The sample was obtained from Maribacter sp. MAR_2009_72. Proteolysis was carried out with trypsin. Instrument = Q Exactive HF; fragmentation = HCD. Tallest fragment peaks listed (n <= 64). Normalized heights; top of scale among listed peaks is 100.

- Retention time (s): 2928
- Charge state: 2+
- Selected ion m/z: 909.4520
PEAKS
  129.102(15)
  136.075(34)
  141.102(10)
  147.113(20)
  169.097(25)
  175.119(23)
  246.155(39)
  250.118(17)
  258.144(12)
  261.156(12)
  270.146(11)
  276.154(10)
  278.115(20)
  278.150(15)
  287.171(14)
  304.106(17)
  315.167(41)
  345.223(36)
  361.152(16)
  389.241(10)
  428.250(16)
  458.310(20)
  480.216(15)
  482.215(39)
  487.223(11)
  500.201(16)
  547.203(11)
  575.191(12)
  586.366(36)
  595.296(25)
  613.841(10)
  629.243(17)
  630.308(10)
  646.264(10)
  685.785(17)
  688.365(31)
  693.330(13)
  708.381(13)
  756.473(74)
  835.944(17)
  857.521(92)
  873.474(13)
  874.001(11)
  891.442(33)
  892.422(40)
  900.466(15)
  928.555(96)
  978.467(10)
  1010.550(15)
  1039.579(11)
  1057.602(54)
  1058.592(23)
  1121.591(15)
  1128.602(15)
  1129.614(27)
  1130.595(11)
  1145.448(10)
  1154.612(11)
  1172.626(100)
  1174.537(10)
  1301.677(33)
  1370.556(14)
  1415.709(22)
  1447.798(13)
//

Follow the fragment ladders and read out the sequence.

The neutral mass of the precursor (m/z 909.4520, 2+) is 1816.889 Da.

y ladder, starting at 19.018 for water plus a proton, read from the C-terminus:
y1 175.119: +156.101 = R
y2 246.155: +71.036 = A
y3 345.223: +99.068 = V
y4 458.310: +113.087 = L/I
y5 586.366: +128.056 = Q
y7 756.473: +170.107 = possibly A + V, or G + L/I
y8 857.521: +101.048 = T
y9 928.555: +71.034 = A
y10 1057.602: +129.047 = E
y11 1172.626: +115.024 = D
y12 1301.677: +129.051 = E
y13 1415.709: +114.032 = N
Last y -> MH+ (whole peptide): 402.19 = residues not identified by this step

Sequence with mass gaps: {402.19}NEDEAT{170.107}QLVAR. Each L may be isoleucine.

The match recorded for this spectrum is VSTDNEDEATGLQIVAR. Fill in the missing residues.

402.19: VSTD, 402.175 by calculation
170.107: GL, 170.106 by calculation
Its calculated mass is 1816.880 Da, and the precursor gives 1816.889.

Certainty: very strong
Peak labels: 169.097 b2-H2O+ | 175.119 y1+ | 246.155 y2+ | 270.146 b3-H2O+ | 345.223 y3+ | 458.310 y4+ | 500.201 b5-NH3+ | 586.366 y5+ | 629.243 b6-NH3+ | 646.264 b6+ | 756.473 y7+ | 857.521 y8+ | 928.555 y9+ | 1039.579 y10-H2O+ | 1057.602 y10+ | 1154.612 y11-H2O+ | 1172.626 y11+ | 1301.677 y12+ | 1415.709 y13+